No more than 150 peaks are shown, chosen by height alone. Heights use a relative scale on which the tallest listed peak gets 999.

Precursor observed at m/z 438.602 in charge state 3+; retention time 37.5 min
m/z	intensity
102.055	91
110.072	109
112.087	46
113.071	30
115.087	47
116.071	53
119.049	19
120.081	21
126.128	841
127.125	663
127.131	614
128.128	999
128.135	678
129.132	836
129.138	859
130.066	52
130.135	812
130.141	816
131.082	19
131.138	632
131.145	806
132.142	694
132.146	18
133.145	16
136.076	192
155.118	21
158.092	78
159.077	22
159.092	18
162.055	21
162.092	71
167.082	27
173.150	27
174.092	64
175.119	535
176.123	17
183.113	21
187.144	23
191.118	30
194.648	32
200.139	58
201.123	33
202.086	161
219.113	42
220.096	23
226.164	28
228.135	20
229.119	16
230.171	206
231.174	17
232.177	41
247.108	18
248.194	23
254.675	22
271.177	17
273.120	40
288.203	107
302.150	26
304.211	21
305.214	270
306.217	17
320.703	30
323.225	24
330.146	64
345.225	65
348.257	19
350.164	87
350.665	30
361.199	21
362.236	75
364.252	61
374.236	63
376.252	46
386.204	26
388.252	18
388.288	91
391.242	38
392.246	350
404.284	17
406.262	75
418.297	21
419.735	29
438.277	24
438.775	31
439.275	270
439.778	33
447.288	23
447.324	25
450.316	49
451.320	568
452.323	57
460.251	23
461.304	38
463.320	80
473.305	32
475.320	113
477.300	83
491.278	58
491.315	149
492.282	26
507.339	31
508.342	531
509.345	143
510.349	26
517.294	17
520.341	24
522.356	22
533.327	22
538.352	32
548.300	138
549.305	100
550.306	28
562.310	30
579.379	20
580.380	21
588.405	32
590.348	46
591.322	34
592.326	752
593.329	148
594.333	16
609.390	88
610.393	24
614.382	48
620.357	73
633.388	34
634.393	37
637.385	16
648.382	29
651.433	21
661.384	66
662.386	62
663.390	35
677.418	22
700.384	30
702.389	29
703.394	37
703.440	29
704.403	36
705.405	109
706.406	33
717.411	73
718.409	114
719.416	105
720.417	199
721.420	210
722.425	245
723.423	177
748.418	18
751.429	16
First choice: [+304.2071]-TADITGK[+304.2071]
Probability: 0.90
Alternative assignments: none
Formula: C45[13C]14H102N10[15N]4O18; Matched intensity: 64%; Precursor neutral mass: 1312.784 Da; Residues the ladder does not order: none
Peak labels:
  451.320 y1
  226.164 y1²⁺
  508.342 y2
  254.675 y2²⁺
  609.390 y3
  406.262 b1
  477.300 b2
  592.326 b3
  705.405 b4
  491.315 y2-NH3
  677.418 a4
  305.214 whole tag
  126.128 reporter ion
  127.125 reporter ion
  127.131 reporter ion
  128.128 reporter ion
  128.135 reporter ion
  129.132 reporter ion
  129.138 reporter ion
  130.135 reporter ion
  130.141 reporter ion
  131.138 reporter ion
  131.145 reporter ion
  132.142 reporter ion
  132.146 reporter ion
  133.145 reporter ion
  306.217 whole tag iso1
  452.323 y1 iso1
  509.345 y2 iso1
  510.349 y2 iso2
  593.329 b3 iso1
  594.333 b3 iso2
  610.393 y3 iso1
  706.406 b4 iso1

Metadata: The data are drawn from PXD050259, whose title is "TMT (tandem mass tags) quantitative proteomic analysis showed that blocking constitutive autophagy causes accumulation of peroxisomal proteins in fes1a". The sample analysed here came from Arabidopsis thaliana. Sample details: material: seedlings; medium: MS solid medium. Digestion was done with trypsin. Instrument: Q Exactive HF, HCD.